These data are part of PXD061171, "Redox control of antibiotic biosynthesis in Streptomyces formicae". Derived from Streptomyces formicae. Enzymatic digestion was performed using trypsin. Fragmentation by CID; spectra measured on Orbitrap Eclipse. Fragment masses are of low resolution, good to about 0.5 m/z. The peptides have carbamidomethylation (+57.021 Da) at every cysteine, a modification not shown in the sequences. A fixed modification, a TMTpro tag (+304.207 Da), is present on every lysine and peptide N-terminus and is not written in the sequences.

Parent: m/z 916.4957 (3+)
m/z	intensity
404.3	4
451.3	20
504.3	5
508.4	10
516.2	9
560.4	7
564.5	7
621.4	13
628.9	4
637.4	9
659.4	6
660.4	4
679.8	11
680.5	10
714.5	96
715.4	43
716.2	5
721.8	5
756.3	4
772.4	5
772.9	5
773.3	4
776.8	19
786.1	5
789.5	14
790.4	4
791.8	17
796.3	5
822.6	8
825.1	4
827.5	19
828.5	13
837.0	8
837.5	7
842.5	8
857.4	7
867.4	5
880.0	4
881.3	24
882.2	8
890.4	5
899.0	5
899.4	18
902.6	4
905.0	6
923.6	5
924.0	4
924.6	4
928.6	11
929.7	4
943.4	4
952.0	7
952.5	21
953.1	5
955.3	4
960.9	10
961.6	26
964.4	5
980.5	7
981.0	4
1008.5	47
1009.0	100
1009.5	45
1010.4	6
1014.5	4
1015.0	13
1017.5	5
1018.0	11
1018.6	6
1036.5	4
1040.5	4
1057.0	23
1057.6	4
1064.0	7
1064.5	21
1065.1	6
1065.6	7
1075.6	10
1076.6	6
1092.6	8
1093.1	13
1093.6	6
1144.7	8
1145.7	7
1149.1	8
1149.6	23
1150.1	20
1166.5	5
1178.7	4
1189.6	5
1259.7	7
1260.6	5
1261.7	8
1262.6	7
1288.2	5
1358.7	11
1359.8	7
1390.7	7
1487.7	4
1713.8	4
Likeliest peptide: VGVVDGEALDVQGEFTLPLSELR, probable, 90%
PTMs: only the fixed ones; Formula: C116[13C]7H200N28[15N]2O40; Precursor mass error: -2.2 ppm; Intensity explained: 37%; Cleavages seen: 13 of 22; Taxon: Streptomyces formicae; Neutral mass: 2746.465 Da
Annotated peaks: y4 at 504.3, y6 at 714.5, y7 at 827.5, y8 at 928.6, y9 at 1075.6, y11 at 1261.7, b1 at 404.3, b3 at 560.4, b4 at 659.4, b9 at 1144.7, b10 at 1259.7, b11 at 1358.7, b11(2+) at 679.8, b13(2+) at 772.4, b14(2+) at 837.0, b16(2+) at 960.9, b17(2+) at 1018.0, b17-18(2+) at 1009.0, y6 iso1 at 715.4, y8 iso1 at 929.7, y9 iso1 at 1076.6, b9 iso1 at 1145.7, b10 iso1 at 1260.6, y11 iso1 at 1262.6, b11 iso1 at 1359.8